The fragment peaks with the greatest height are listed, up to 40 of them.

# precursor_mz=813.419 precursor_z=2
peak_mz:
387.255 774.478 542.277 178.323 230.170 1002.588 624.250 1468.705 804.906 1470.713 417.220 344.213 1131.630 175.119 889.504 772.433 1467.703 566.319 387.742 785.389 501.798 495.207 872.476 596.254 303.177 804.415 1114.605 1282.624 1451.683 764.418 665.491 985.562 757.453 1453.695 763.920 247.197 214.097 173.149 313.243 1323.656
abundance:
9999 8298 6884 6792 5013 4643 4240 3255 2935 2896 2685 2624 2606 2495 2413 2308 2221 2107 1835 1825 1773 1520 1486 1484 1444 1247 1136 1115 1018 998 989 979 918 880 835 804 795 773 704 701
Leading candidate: [TMT6plex]-NC[Trioxidation]ELDK[TMT6plex]NQR (strong)
Modifications: a TMT 6/10/11-plex tag on the N-terminus, trioxidation on C2 and a TMT 6/10/11-plex tag on K6
Chemical formula: C59[13C]8H114N18[15N]2O24S
Calculated monoisotopic mass: 1624.8245 Da
Matched intensity: 56%
Cleavages seen: 8 of 8
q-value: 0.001
Observed mass: 1624.823 Da
Order not shown by the fragments: none
Ion assignments: 175.12 [y1], 230.17 [intact tag], 303.18 [y2], 344.21 [b1], 387.74 [y4²⁺], 417.22 [y3], 495.21 [b2], 501.80 [y6²⁺], 566.32 [y7²⁺], 596.25 [a3], 624.25 [b3], 757.45 [y4-NH3], 774.48 [y4], 804.42 [p-H2O²⁺], 804.91 [p-NH3²⁺], 872.48 [y5-NH3], 889.50 [y5], 985.56 [y6-NH3], 1002.59 [y6], 1114.61 [y7-NH3], 1131.63 [y7], 1282.62 [y8], 1323.66 [b7]

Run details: The specimen is from Mus musculus. Sample details: strain: C57BL/6J; material: quadriceps muscle; extract: TiO2 phosphopeptide enrichment (acetyl-lysine flow-through); sex: female; mixed groups: young, aged, aged + Corylin, pooled reference. Digestion: trypsin. Analysis was carried out on Orbitrap Fusion Lumos.